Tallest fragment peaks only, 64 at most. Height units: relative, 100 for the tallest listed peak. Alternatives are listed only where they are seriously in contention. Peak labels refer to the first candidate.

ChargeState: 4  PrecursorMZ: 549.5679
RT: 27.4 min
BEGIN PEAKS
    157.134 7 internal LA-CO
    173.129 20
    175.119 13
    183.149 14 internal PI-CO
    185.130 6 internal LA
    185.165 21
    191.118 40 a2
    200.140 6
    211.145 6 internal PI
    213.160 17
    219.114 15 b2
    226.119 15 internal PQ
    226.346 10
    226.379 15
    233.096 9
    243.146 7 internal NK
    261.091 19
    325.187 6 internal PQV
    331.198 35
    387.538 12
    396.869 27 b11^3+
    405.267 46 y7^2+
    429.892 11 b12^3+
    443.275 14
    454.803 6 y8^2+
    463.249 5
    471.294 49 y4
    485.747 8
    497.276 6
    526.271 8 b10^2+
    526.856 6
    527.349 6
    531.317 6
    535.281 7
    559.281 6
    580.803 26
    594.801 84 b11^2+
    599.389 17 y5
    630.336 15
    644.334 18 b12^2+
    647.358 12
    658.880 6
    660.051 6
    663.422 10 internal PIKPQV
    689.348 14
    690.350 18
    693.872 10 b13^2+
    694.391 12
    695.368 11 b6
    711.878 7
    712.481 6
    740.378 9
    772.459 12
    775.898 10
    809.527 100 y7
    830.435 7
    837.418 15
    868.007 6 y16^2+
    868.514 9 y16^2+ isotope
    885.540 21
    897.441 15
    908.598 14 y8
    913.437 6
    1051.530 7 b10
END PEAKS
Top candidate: AFNKPHLAN(deam)GHVVPIKPQVK (95%)
Precursor error: +2.3 ppm
Matched intensity: 54%
Residues whose order the peaks leave open: A1-F2, N3-K4, P5-H6, L7-G10, P14-I15, P17-K20

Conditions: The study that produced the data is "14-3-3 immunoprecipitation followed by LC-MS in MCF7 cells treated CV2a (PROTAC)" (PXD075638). Source species: Homo sapiens. Pan-14-3-3 antibody immunoprecipitation from 1 mg lysate on protein A/G magnetic beads, on-bead trypsin digestion, C18 desalting; nanoLC C18 50 cm, 68 min gradient, Orbitrap Exploris 480, DDA HCD positive mode. Conditions of this sample: strain: MCF7; material: cells; extract: pan-14-3-3 immunoprecipitation. For digestion, trypsin was used. Note that the data were acquired on Orbitrap Exploris 480 with HCD fragmentation.